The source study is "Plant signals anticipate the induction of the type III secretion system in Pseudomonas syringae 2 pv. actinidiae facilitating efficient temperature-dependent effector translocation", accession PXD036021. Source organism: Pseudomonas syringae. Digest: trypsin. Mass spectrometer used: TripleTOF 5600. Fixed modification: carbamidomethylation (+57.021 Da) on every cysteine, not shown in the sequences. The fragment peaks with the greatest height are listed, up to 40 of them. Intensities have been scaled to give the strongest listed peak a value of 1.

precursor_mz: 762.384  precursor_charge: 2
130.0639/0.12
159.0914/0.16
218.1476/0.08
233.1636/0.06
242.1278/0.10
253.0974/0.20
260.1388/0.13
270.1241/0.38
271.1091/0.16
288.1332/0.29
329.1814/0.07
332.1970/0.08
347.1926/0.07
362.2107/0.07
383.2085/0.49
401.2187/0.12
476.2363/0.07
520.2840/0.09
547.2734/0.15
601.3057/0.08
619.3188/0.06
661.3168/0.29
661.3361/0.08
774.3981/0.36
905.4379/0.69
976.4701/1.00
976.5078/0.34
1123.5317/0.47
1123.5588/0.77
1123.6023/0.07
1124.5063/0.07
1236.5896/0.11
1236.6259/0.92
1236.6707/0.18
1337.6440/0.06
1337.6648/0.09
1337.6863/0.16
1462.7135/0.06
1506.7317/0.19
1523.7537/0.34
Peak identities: {"218.1476": "y2+", "347.1926": "y3+", "476.2363": "y4+", "547.2734": "y5+", "661.3168": "y6+", "774.3981": "y7+", "905.4379": "y8+", "976.4701": "y9+", "1123.5317": "y10+", "1236.6259": "y11+", "1337.6863": "y12+", "288.1332": "b2+", "401.2187": "b3+", "619.3188": "b5+", "329.1814": "y3-H2O+", "270.1241": "b2-H2O+", "383.2085": "b3-H2O+", "601.3057": "b5-H2O+", "260.1388": "a2+", "1523.7537": "prec+", "332.1970": "int. LFA", "159.0914": "immonium W"}
Sequence: WTLFAMLNAEEAK
P(correct): 99%
Other candidates: -
PTMs: none; Formula: C70H106N16O20S; Theoretical neutral mass: 1522.7490 Da; Matched intensity: 70%; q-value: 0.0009; Order not shown by the fragments: A12-K13